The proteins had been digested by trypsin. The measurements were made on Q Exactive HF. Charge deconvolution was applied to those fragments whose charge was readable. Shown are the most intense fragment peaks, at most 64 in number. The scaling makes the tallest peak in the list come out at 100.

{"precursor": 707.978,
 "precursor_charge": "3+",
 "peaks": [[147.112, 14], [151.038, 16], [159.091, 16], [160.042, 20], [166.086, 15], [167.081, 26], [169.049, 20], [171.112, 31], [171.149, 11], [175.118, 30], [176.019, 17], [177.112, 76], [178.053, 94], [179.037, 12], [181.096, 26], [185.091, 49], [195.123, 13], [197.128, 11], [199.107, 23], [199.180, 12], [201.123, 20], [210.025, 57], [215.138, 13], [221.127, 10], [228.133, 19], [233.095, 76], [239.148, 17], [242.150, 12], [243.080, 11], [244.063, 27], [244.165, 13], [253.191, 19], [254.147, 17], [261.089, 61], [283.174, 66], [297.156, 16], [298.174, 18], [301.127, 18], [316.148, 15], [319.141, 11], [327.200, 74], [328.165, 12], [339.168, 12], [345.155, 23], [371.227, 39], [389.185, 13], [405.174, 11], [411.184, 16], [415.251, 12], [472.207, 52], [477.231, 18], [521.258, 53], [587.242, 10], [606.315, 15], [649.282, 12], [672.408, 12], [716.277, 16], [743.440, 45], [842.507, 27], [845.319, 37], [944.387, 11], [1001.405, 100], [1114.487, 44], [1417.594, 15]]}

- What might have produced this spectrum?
  #1 EMVPTFSSEIGVEEDHC(cam)R	almost certain

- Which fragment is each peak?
  - 175.118: y1
- 233.095: a2
- 243.080: b2-H2O
- 261.089: b2
- 298.174: int VPT
- 328.165: int MVP
- 472.207: y3
- 649.282: int PTFSSE
- 716.277: y5
- 845.319: y6
- 944.387: y7
- 1001.405: y8
- 1114.487: y9
- 1417.594: y12

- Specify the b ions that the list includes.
  b2.

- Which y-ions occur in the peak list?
  y1, y3, y5, y6, y7, y8, y9 and y12.

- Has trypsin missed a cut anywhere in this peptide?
  Missed cleavages: none.